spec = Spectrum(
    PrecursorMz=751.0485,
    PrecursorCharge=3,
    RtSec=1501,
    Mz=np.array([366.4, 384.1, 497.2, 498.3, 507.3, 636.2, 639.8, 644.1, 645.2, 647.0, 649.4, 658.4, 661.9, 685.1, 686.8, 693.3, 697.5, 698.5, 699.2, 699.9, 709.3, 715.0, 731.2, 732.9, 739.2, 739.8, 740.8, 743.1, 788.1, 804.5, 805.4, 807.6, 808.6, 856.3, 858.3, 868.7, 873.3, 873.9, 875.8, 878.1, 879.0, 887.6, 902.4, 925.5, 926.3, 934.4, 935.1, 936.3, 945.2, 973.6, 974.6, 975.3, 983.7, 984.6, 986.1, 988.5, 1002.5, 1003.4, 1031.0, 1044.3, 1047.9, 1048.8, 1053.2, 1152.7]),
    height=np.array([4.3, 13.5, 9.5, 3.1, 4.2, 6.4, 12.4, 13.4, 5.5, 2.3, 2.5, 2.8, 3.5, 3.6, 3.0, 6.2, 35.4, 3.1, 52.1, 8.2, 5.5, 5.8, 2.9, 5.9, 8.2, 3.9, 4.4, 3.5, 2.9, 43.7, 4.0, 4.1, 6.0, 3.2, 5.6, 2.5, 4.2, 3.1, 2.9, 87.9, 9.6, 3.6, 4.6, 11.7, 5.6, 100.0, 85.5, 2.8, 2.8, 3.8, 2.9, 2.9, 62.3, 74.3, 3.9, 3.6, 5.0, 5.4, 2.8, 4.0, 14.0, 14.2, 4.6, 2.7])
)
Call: GVKVLFVDDNQREDETGTTK (0.99)
PTMs: none | Molecular formula: C95H155N27O36 | Matched intensity: 56% | Protein's organism: Trichococcus patagoniensis | Order not shown by the fragments: G1-V2, V7-D8, N10-D14, T16-T18, T19-K20
Peak annotations: b4 at 384.1; b5 at 497.2; b5 isotope at 498.3; y5 at 507.3; y6 at 636.2; y11^2 at 639.8; y12^2 at 697.5; y18^3 at 699.2; y14^2 at 804.5; b8 at 858.3; y15^2 at 878.1; y16-18^2 at 925.5; y16^2 at 934.4; y17^2 at 983.7; b18^2 at 1002.5; y18^2 at 1047.9

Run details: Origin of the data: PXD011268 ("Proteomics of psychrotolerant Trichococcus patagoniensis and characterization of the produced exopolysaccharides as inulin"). The sample comes from Trichococcus patagoniensis. Conditions of this sample: strain: DSM 18806T; material: cells; treatment: growth at 0 °C; extract: French press lysate, in-gel tryptic digest; fraction: gel slice d. Digestion enzyme: trypsin. Instrument: LTQ Orbitrap (fragmentation by CID). Fragments were measured at unit resolution, so match them within 0.5 m/z.